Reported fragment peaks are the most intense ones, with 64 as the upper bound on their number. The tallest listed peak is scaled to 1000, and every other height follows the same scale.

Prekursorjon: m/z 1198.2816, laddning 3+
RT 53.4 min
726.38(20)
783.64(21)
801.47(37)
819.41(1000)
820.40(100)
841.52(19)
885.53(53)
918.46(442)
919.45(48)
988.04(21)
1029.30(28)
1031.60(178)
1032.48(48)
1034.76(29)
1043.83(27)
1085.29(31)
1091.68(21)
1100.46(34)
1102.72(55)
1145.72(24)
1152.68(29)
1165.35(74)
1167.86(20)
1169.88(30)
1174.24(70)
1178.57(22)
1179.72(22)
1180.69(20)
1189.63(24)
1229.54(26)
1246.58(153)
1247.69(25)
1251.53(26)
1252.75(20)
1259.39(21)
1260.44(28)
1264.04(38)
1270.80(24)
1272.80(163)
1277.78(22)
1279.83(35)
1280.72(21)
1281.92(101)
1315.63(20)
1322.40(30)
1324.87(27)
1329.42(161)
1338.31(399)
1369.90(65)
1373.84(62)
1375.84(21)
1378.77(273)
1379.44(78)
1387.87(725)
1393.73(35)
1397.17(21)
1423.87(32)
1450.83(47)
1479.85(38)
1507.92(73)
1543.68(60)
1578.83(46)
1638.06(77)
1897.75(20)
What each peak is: 819.41 is y9, 918.46 is y10 +V, 1031.60 is y11 +I, 1102.72 is y12 +A, 1189.63 is y13 +S, 1393.73 is y15 +FG, 1450.83 is y16 +G, 1507.92 is y17 +G, 1578.83 is y18 +A, 885.53 is b8, 1324.87 is b12, 1423.87 is b13 +V, 1043.83 is b19²⁺, 1174.24 is b22²⁺ +GGF, 1281.92 is b25²⁺ +GSA, 1338.31 is b26²⁺ +I, 1387.87 is b27²⁺ +V, 1479.85 is b29²⁺ +PS, 801.47 is y9-H2O, 1375.84 is y15-H2O, 1179.72 is b11-NH3, 1272.80 is b25-H2O²⁺, 1329.42 is b26-H2O²⁺, 1378.77 is b27-H2O²⁺, 1246.58 is y14 or b24²⁺, 820.40 is y9 iso1, 919.45 is y10 iso1, 1032.48 is y11 iso1, 1180.69 is b11-NH3 iso1
Suggested sequence: EILDSRGNPTIQVDVYTLAGGFGSAIVPSGASTGSR (prob. 90%)
Calculated mass: 3591.8169 Da
Mass error: +1.7 ppm
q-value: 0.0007
Source protein: Enolase (eno, Q4AA88)
Observed mass: 3591.823 Da

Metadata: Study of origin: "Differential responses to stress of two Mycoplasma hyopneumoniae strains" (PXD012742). The study's record names Mesomycoplasma hyopneumoniae J and Mesomycoplasma hyopneumoniae 7448. Sample details: strain: 7448; treatment: control (no stress). Digested with trypsin. For these measurements the instrument was LTQ Orbitrap Elite and fragmentation was done by CID. Fragments were measured at unit resolution, so match them within 0.5 m/z.